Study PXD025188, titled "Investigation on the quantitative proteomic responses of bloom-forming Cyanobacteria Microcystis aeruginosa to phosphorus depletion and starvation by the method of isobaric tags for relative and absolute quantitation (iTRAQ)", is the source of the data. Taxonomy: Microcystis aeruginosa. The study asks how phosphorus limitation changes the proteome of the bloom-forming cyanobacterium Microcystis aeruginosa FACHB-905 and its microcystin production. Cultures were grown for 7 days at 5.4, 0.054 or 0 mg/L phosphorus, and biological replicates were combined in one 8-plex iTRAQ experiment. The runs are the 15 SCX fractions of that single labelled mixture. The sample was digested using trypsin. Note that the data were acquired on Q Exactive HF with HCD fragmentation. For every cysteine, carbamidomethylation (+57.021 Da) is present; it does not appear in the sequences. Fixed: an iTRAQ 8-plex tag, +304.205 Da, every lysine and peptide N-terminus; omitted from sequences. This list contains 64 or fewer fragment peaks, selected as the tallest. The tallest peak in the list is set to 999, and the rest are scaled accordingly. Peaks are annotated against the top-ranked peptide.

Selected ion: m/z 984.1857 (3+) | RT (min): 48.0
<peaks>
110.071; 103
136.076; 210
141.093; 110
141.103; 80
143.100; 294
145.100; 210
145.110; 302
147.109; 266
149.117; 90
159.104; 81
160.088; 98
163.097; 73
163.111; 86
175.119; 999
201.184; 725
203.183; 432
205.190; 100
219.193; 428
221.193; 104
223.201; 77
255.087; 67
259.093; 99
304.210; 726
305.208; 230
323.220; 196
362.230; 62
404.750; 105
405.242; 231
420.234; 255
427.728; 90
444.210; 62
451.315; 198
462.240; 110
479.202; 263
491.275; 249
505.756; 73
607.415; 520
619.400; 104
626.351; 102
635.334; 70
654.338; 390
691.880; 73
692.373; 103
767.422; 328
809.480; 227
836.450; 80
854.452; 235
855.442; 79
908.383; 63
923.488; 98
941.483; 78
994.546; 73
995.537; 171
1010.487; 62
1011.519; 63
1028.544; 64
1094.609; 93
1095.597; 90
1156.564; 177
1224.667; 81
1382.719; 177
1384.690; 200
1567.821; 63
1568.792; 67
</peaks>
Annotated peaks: y1 +R at 175.119; y2 +K at 607.415; y2(2+) at 304.210; y4(2+) +SN at 404.750; y6 +AD at 994.546; y8 +MV at 1224.667; y10 +SA at 1382.719; y10(2+) at 691.880; b1 +G at 362.230; b2 +E at 491.275; b3 +Y at 654.338; b4 +L at 767.422; b5 +S at 854.452; b6 +S at 941.483; b8 +SQ at 1156.564; b10 +LD at 1384.690; b12 +AL at 1568.792; b5-18 at 836.450; b6-18 at 923.488; b7-18 at 1010.487; a3 at 626.351; int(SQLD) at 444.210; immonium Y at 136.076
Candidates: {"GEYLSSSQLDALSAMVADSNKR": 0.99}
Mods: only the fixed ones; Calculated monoisotopic mass: 2949.5327 Da; Precursor mass error: +0.9 ppm; Intensity explained: 44%; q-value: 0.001; Measured neutral mass: 2949.535 Da